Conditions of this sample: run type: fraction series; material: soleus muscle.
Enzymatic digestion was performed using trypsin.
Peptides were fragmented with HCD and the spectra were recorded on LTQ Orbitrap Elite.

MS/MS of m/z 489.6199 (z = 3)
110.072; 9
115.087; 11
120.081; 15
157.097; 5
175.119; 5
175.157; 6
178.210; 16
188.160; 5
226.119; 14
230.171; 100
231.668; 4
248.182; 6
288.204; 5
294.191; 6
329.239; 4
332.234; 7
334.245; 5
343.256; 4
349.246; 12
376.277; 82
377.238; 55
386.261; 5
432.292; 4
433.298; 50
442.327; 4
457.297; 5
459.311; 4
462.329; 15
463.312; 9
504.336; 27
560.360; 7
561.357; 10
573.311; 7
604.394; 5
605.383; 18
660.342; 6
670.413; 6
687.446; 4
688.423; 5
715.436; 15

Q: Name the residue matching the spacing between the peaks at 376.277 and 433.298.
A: Between the peaks lies a gap of 57.021, matching glycine (G), for which the residue mass is 57.021.

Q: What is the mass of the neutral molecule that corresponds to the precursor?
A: 1465.838 Da = 3 × (m/z − 1.00728).

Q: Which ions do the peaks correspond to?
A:
120.08	immonium F
226.12	internal PQ
230.17	intact tag
294.19	y4-H2O^2
349.25	a1
376.28	y1
377.24	b1
433.30	y2
462.33	a2
504.34	y3
605.38	y4
688.42	y5-CH4SO
715.44	b4

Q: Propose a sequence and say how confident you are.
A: (+229.16)-FIPQM(+15.99)TAGK(+229.16) (firm)

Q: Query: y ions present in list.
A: y1, y2, y3 and y4.

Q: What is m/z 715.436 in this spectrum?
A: At m/z 715.436 the ion is b4, which denotes the first 4 residues (FIPQ), charge 1+.

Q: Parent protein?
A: Long-chain specific acyl-CoA dehydrogenase, mitochondrial (Acadl, P51174), residues 157 to 165.